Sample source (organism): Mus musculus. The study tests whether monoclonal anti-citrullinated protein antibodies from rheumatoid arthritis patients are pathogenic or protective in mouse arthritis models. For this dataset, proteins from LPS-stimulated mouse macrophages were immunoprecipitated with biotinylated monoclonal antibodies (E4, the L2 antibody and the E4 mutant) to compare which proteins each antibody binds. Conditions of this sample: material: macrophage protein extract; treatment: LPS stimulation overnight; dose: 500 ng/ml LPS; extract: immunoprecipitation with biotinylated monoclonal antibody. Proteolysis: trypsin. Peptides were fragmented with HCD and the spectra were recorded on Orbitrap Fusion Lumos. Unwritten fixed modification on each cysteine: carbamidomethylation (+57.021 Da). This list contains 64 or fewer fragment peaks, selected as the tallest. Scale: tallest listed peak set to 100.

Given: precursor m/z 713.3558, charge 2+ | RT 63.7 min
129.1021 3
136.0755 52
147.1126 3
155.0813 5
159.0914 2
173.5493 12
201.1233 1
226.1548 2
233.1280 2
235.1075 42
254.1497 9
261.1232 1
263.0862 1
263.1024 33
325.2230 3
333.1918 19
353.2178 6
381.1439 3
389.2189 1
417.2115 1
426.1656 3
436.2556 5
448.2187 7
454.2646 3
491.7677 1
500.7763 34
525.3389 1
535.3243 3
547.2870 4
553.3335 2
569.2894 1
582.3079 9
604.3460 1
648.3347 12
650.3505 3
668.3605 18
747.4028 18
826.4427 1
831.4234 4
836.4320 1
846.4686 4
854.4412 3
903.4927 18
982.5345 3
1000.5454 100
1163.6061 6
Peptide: DFYPGVVTVDWK
Chance of being right: 99%
Competing matches: -
Monoisotopic mass: 1424.6976 Da | Error: -0.4 ppm | Share of listed intensity explained: 86% | Bonds covered: 10 of 11 | Neutral mass: 1424.697 Da
Peak annotations: 147.1126: y1 | 333.1918: y2 | 448.2187: y3 | 547.2870: y4 | 648.3347: y5 | 747.4028: y6 | 846.4686: y7 | 903.4927: y8 | 1000.5454: y9 | 500.7763: y9++ | 1163.6061: y10 | 582.3079: y10++ | 263.1024: b2 | 426.1656: b3 | 129.1021: y1-H2O | 982.5345: y9-H2O | 491.7677: y9-H2O++ | 235.1075: a2 | 155.0813: int(PG) | 201.1233: int(VT) | 233.1280: int(YP-CO) | 254.1497: int(PGV) | 261.1232: int(YP) | 353.2178: int(PGVV) | 417.2115: int(YPGV) | 454.2646: int(PGVVT) | 553.3335: int(PGVVTV) | 136.0755: Imm-Y | 159.0914: Imm-W